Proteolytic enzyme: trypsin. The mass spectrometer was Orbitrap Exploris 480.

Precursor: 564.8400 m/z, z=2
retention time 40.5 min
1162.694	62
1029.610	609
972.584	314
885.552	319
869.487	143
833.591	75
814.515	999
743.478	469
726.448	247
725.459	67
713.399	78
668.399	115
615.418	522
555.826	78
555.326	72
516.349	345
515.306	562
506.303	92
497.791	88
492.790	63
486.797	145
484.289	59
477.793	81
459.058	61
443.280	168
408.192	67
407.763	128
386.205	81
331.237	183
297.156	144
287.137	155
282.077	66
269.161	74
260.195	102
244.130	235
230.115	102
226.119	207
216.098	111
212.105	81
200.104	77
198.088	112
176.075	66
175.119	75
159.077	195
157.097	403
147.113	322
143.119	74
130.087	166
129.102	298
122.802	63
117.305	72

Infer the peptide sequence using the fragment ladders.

Neutral mass 1127.665 Da (precursor m/z 564.8400, 2+).

y ions: C-terminus first, starting mass water plus a proton (19.018):
y1 147.113: +128.095 = K
y2 260.195: +113.082 = L/I
y3 331.237: +71.042 = A
y4 516.349: +185.112 = K(+57.02)
y5 615.418: +99.069 = V
y6 743.478: +128.060 = Q
y7 814.515: +71.037 = A
y8 885.552: +71.037 = A
y9 972.584: +87.032 = S
y10 1029.610: +57.026 = G
The last y ion falls 99.06 short of MH+, which corresponds to V

Reading from the N-terminal end, the b series starts at a proton (1.007):
b? 157.097: +156.090 = possibly R, or G + V (order not shown)
b? 244.130: +87.033 = S
b? 386.205: +142.075 = a gap consistent with A + A
b? 869.487: +483.282 = an open gap
Interval from the last b ion to the full peptide (MH+ less H2O): 241.18 = possibly K + L/I (order not shown)

The matched sequence, VGSAAQVK[Carbamidomethyl]ALK, has a theoretical mass of 1127.666 Da. Telling L from I takes more than these masses.

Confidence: 0.90
Explained peaks: y7 814.515; y10 1029.610; y10++ 515.306; y5 615.418; y6 743.478; b2 157.097; y4 516.349; y1 147.113; y8 885.552; y9 972.584; a2 129.102; y6-NH3 726.448; b3 244.130; b3-H2O 226.119; internal SA 159.077; y3 331.237; y8++ 443.280; y1-NH3 130.087; internal GSAA 287.137; y9++ 486.797; b4-H2O 297.156; b9 869.487; y7++ 407.763; internal GSA-H2O 198.088; internal GSA 216.098; internal SAA 230.115; y2 260.195; y10-H2O++ 506.303; internal SAA-H2O 212.105; b5 386.205; y9-H2O++ 477.793; internal AQ 200.104; internal AQVK[Carbamidomethyl] 484.289